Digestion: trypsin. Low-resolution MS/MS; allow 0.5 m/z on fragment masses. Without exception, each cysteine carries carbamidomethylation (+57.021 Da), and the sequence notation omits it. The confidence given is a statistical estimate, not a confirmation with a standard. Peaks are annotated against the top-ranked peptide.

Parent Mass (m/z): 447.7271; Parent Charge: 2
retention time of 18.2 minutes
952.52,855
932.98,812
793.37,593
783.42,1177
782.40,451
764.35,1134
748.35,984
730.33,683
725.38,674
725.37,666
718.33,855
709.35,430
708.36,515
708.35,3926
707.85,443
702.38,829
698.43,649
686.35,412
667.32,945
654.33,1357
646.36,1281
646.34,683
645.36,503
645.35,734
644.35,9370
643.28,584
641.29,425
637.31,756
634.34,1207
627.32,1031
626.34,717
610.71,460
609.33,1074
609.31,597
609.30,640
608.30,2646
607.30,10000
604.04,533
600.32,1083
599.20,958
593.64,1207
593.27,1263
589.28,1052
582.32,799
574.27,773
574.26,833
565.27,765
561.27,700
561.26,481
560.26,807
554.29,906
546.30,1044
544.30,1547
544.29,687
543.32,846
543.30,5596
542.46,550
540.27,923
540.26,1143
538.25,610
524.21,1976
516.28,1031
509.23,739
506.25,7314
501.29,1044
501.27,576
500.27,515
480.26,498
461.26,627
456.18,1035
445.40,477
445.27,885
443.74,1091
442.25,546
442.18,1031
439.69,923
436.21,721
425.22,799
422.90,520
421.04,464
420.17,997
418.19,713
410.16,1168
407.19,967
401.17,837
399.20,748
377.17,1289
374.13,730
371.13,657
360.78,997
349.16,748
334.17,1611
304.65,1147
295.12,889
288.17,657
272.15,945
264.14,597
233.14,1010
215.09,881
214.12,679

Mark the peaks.
506.25 y4, 607.30 y5 +T, 708.35 y6 +T, 418.19 y3-NH3, 371.13 b3-H2O, 442.18 b4-H2O, 702.38 b6-H2O, 589.28 b5-H2O or y5-H2O, 608.30 y5+i

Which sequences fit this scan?
WTTAM[+15.9949]LR
P(correct): 95%

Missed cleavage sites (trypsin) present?
Missed cleavages: none.

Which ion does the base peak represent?
m/z: 607.30 | Ion: y5 | Description: the last 5 residues (TAMLR), charge 1+

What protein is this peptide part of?
phosphopyruvate hydratase (eno02, Q9LEK7), residues 424 to 430.

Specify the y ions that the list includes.
y4, y5 and y6.